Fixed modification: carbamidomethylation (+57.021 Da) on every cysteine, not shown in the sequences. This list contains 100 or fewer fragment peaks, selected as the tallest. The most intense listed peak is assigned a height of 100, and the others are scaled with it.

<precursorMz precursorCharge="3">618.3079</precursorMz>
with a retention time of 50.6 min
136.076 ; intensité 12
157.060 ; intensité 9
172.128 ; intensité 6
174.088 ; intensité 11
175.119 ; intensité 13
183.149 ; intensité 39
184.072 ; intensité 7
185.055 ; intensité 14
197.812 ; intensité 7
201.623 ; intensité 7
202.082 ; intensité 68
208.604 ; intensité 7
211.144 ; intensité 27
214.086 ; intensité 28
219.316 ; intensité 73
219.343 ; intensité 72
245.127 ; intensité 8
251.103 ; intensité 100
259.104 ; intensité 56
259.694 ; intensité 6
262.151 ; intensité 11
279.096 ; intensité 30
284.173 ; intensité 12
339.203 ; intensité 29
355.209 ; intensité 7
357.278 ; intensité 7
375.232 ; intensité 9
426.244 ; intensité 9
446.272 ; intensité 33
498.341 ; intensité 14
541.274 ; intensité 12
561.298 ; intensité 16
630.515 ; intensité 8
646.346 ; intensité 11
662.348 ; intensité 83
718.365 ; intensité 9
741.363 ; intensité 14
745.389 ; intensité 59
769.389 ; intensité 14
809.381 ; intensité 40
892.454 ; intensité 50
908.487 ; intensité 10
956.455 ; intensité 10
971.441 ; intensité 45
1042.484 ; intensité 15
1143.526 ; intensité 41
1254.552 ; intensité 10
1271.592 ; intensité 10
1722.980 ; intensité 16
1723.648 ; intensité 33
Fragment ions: 284.173 [y2]; 355.209 [y3]; 426.244 [y4]; 541.274 [y5]; 769.389 [y7]; 971.441 [y9]; 1042.484 [y10]; 1143.526 [y11]; 1271.592 [y12]; 741.363 [y14++]; 202.082 [b2]; 259.104 [b3]; 1254.552 [y12-NH3]; 184.072 [b2-H2O]; 185.055 [b2-NH3]; 174.088 [a2]; 339.203 [internal PIQ]
Sequences that fit:
- NSGLPIQTASDLDDAAHK 0.99
Modified residues: none | Molecular formula: C77H125N23O30 | Theoretical neutral mass: 1851.8963 Da | Mass error: +3.0 ppm | Share of listed intensity explained: 30% | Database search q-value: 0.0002 | Measured neutral mass: 1851.902 Da

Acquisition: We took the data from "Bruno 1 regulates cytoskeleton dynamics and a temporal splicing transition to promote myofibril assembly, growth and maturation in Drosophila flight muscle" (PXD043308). This one is from Drosophila melanogaster. Experimental condition: material: flight muscle. Protease used: trypsin. The instrument was Q Exactive HF, and the fragmentation method was HCD.